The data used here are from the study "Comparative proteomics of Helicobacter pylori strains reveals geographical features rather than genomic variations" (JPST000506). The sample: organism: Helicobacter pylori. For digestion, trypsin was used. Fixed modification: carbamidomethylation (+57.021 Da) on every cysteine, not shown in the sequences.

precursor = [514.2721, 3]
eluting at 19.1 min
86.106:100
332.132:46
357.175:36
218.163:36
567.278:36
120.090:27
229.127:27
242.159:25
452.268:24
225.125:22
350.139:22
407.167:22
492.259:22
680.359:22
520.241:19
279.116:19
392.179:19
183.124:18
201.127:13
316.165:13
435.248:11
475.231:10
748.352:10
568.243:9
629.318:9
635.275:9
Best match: LQDYIDLLDSFAK
Estimated probability: 99%
Molecular formula: C71H109N15O23
Calculated mass: 1539.7821 Da
Share of listed intensity explained: 32%
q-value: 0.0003
Order not fixed by the main ion series: L1-D3, I5-D6, D9-K13
Fragment annotation:
86.106:100 "unassigned"
332.132:46 "unassigned"
357.175:36 "b3"
218.163:36 "unassigned"
567.278:36 "y5"
120.090:27 "unassigned"
229.127:27 "unassigned"
242.159:25 "unassigned"
452.268:24 "unassigned"
225.125:22 "b2-NH3"
350.139:22 "int DSF"
407.167:22 "unassigned"
492.259:22 "unassigned"
680.359:22 "y6"
520.241:19 "b4"
279.116:19 "unassigned"
392.179:19 "int DYI"
183.124:18 "unassigned"
201.127:13 "y2-NH3"
316.165:13 "unassigned"
435.248:11 "unassigned"
475.231:10 "unassigned"
748.352:10 "b6"
568.243:9 "unassigned"
629.318:9 "unassigned"
635.275:9 "unassigned"